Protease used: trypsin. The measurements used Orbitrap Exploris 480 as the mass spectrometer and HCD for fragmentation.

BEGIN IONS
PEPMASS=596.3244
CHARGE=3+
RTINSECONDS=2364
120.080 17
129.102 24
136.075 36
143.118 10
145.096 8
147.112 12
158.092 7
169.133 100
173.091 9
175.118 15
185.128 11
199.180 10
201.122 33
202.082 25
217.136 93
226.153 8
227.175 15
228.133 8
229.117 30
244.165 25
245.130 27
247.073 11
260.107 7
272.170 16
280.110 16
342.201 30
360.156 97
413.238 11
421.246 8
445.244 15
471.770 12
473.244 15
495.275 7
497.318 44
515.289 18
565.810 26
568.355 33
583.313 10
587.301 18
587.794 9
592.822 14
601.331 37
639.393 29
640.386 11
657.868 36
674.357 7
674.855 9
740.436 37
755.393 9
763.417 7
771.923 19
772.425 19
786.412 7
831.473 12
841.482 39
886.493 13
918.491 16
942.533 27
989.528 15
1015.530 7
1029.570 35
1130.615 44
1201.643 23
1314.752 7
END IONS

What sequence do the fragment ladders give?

The precursor, m/z 596.3244 with charge state 3+, has neutral mass 1785.951 Da.

y series, read from the C-terminus, starting from water plus a proton (19.018):
y1 175.118: +156.100 = R
y2 272.170: +97.052 = P
y4 497.318: +225.148 = a gap consistent with K + P
y5 568.355: +71.037 = A
y6 639.393: +71.038 = A
y7 740.436: +101.043 = T
y8 841.482: +101.046 = T
y9 942.533: +101.051 = T
y10 1029.570: +87.037 = S
y11 1130.615: +101.045 = T
y12 1201.643: +71.028 = A
Gap between the last y ion and the whole peptide (MH+): 585.32 = an open gap

Start at 1.007 (a proton) and follow the b series from the N-terminus:
b2 245.130: +244.123 = a gap consistent with F + P, or L/I + M
b3 360.156: +115.026 = D
b4 473.244: +113.088 = L/I

The complement of y 1201.643 lies 113.08 from b 473.244: L/I

Together the steps give [244.123 Da]DLLATSTTTAA[225.148 Da]PR, with each open stretch written as its mass. L = Leu or Ile.

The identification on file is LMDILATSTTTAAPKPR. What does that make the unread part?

244.123 Da is LM, whose residues add up to 244.125.
225.148 Da is PK, whose residues add up to 225.148.
The whole peptide comes to 1785.966 Da, against 1785.951 measured.

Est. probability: 90%
Fragment ions: 145.096 -> int AT-28 | 158.092 -> y1-17 | 173.091 -> int AT | 175.118 -> y1 | 185.128 -> int LA | 199.180 -> int IL-28 | 201.122 -> int DI-28 | 217.136 -> a2 | 226.153 -> int PK | 227.175 -> int IL | 229.117 -> int DI | 245.130 -> b2 | 247.073 -> int MD | 272.170 -> y2 | 342.201 -> int DIL | 360.156 -> b3 | 413.238 -> int DILA | 421.246 -> y8^2 | 445.244 -> a4 | 471.770 -> y9^2 | 473.244 -> b4 | 497.318 -> y4 | 515.289 -> y10^2 | 565.810 -> y11^2 | 568.355 -> y5 | 592.822 -> y12-17^2 | 601.331 -> y12^2 | 639.393 -> y6 | 657.868 -> y13^2 | 740.436 -> y7 | 763.417 -> y15-17^2 | 771.923 -> y15^2 | 772.425 -> y15^2 13C | 841.482 -> y8 | 942.533 -> y9 | 1029.570 -> y10 | 1130.615 -> y11 | 1201.643 -> y12 | 1314.752 -> y13